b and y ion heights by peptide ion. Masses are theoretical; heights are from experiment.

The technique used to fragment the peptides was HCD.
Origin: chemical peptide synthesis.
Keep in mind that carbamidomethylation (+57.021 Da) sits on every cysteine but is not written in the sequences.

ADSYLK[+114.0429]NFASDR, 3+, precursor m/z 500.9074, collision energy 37
175.119; 47 y1+
187.071; 34 b2+
274.103; 14 b3+
290.146; 7 y2+
377.178; 59 y3+
437.167; 2 b4+
448.215; 100 y4+
476.236; 7 y7++
532.778; 4 y8++
550.251; 2 b5+
595.283; 49 y5+
709.326; 74 y6+
792.389; 2 b6+
906.432; 2 b7+
951.464; 24 y7+
1064.548; 11 y8+

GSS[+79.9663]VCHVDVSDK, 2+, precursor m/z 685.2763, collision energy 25
147.113; 35 y1+
262.140; 20 y2+
312.059; 10 b3+
349.172; 40 y3+
411.128; 10 b4+
448.240; 75 y4+
480.216; 11 y8++
529.750; 100 y9++
563.267; 36 y5+
613.250; 38 y10++
662.336; 33 y6+
799.394; 37 y7+
807.286; 19 b7+
922.312; 44 b8+
959.425; 57 y8+
1021.381; 21 b9+
1058.494; 51 y9+
1223.440; 28 b11+

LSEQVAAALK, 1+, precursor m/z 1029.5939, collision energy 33
147.113; 19 y1+
201.123; 9 b2+
260.197; 18 y2+
330.166; 7 b3+
331.234; 37 y3+
402.271; 78 y4+
458.225; 66 b4+
473.308; 100 y5+
557.293; 39 b5+
572.377; 28 y6+
628.330; 48 b6+
699.367; 65 b7+
700.435; 17 y7+
770.404; 58 b8+
829.478; 15 y8+
883.488; 19 b9+
916.510; 7 y9+

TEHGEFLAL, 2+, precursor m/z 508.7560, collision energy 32
132.102; 93 y1+
203.139; 58 y2+
351.148; 3 b6++
368.156; 18 b3+
425.178; 10 b4+
443.209; 4 b8++
554.221; 43 b5+
701.289; 100 b6+
814.373; 67 b7+
885.410; 28 b8+

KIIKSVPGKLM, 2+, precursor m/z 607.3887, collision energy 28
150.058; 6 y1+
242.186; 20 b2+
263.142; 25 y2+
355.270; 14 b3+
383.763; 2 b7++
391.237; 4 y3+
448.259; 3 y4+
476.321; 54 b9++
483.365; 7 b4+
486.799; 6 y9++
532.863; 100 b10++
543.341; 5 y10++
545.312; 48 y5+
570.397; 3 b5+
644.380; 6 y6+
669.466; 32 b6+
731.412; 9 y7+
823.540; 15 b8+
859.507; 15 y8+
951.635; 13 b9+
1085.675; 6 y10+

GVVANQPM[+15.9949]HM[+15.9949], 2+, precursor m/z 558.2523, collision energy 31
157.097; 18 b2+
166.053; 9 y1+
256.166; 35 b3+
303.112; 22 y2+
327.203; 10 b4+
395.155; 5 y6++
430.673; 8 y7++
441.246; 9 b5+
450.148; 5 y3+
480.207; 7 y8++
547.200; 100 y4+
569.304; 8 b6+
675.259; 6 y5+
789.302; 34 y6+
860.339; 46 y7+
950.451; 2 b9+
959.407; 6 y8+